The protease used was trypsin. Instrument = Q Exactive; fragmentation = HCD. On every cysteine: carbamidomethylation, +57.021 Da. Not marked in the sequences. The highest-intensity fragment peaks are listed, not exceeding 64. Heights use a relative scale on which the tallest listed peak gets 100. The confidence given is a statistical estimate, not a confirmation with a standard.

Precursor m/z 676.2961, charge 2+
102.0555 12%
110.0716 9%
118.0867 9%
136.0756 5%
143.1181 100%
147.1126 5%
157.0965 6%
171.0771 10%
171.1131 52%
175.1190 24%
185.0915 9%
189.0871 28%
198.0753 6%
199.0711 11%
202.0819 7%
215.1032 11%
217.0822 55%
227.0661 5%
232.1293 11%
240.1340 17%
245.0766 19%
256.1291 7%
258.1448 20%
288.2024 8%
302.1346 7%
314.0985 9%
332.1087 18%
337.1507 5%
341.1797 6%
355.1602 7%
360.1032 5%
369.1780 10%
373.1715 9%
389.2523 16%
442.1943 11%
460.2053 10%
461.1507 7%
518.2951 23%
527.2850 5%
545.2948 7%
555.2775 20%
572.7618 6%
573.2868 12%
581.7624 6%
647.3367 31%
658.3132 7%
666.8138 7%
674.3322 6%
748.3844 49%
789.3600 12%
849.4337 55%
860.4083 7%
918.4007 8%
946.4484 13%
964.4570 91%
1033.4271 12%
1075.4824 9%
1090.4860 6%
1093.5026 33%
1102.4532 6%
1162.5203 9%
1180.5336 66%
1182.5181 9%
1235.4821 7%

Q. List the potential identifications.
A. SPSTSITDEDSNV [confident, 99%]

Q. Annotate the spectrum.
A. 118.0867 (y1) | 232.1293 (y2) | 185.0915 (b2) | 373.1715 (b4) | 460.2053 (b5) | 573.2868 (b6) | 674.3322 (b7) | 789.3600 (b8) | 918.4007 (b9) | 1033.4271 (b10) | 215.1032 (y2-NH3) | 302.1346 (y3-NH3) | 355.1602 (b4-H2O) | 442.1943 (b5-H2O) | 555.2775 (b6-H2O) | 1102.4532 (b11-H2O) | 157.0965 (a2) | 545.2948 (a6) | 102.0555 (Imm-E)
Likely co-fragmented peptide: GLSEDTTEETLR [z=2] - 171.1131 (b2) | 175.1190 (y1) | 258.1448 (b3) | 288.2024 (y2) | 389.2523 (y3) | 518.2951 (y4) | 647.3367 (y5) | 748.3844 (y6) | 849.4337 (y7) | 964.4570 (y8) | 1093.5026 (y9) | 1180.5336 (y10)